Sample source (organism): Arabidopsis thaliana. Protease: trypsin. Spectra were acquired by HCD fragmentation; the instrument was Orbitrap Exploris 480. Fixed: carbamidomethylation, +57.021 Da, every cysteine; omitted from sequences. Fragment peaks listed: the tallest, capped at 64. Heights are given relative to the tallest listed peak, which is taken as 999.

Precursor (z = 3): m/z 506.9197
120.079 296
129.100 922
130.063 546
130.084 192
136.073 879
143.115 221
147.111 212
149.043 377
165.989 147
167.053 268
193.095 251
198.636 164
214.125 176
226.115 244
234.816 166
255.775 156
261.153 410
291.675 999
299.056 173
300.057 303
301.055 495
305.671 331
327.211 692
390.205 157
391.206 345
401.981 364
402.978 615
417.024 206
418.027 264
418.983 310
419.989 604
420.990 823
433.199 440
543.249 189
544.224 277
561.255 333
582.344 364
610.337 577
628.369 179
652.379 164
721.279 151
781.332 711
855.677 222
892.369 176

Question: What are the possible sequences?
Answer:
1. GRLPWQGYQGDNK, probability 0.99

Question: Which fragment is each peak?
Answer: y(1)-H2O (129.100); y(1)-NH3 (130.084); Y immonium (136.073); y(1) (147.111); b(2) (214.125); y(2) (261.153); b(5)++ (305.671); b(3) (327.211); y(4) (433.199); y(5)-H2O (543.249); y(5)-NH3 (544.224); y(5) (561.255); a(5) (582.344); b(5) (610.337); y(7) (781.332); y(8)-NH3 (892.369)

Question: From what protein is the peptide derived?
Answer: non-specific serine/threonine protein kinase (AT9943_LOCUS10940, A0A7G2EPX0), residues 523 to 535; it is shared, with other genes numbering 5.

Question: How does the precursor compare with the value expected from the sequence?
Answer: Expected m/z 506.9198; deviation -0.2 ppm.